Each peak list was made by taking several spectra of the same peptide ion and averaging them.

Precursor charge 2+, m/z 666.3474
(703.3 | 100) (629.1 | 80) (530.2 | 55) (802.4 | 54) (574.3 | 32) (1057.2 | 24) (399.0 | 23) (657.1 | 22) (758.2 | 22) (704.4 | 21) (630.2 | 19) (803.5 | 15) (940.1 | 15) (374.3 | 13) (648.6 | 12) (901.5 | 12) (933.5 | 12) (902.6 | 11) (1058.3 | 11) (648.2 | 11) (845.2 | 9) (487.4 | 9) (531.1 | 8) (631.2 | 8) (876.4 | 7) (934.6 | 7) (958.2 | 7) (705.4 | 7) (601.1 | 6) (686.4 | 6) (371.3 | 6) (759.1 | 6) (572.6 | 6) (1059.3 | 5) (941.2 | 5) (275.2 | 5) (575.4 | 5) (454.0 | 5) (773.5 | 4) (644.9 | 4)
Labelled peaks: {"275.2": "y2 +QK", "374.3": "y3 +V", "487.4": "y4 +L", "574.3": "y5 +S", "703.3": "y6 +E", "802.4": "y7 +V", "933.5": "y8 +M", "399.0": "b4", "530.2": "b5 +M", "629.1": "b6 +V", "758.2": "b7 +E", "845.2": "b8 +S", "958.2": "b9 +L", "1057.2": "b10 +V", "686.4": "y6-NH3", "371.3": "a4", "657.1": "parent-H2O²⁺", "531.1": "b5 isotope", "575.4": "y5 isotope", "630.2": "b6 isotope", "704.4": "y6 isotope", "759.1": "b7 isotope", "803.5": "y7 isotope", "934.6": "y8 isotope", "1058.3": "b10 isotope"}
Proposed sequence: Q[-17.0265]SSLMVESLVQK [99%]
Modifications: cyclisation to pyroglutamate on Q1
Chemical formula: C57H98N14O20S
Theoretical neutral mass: 1330.6803 Da
Cleavages seen: 7 of 11
Protein match: 5'-methylthioadenosine/S-adenosylhomocysteine nucleosidase (mtnN, P0AF12)
Species: Escherichia coli
Order not shown by the fragments: Q1-L4, Q11-K12

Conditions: The analysed material came from Escherichia coli. The peptide ions were fragmented by CID. Fragment m/z values are accurate only to about 0.5.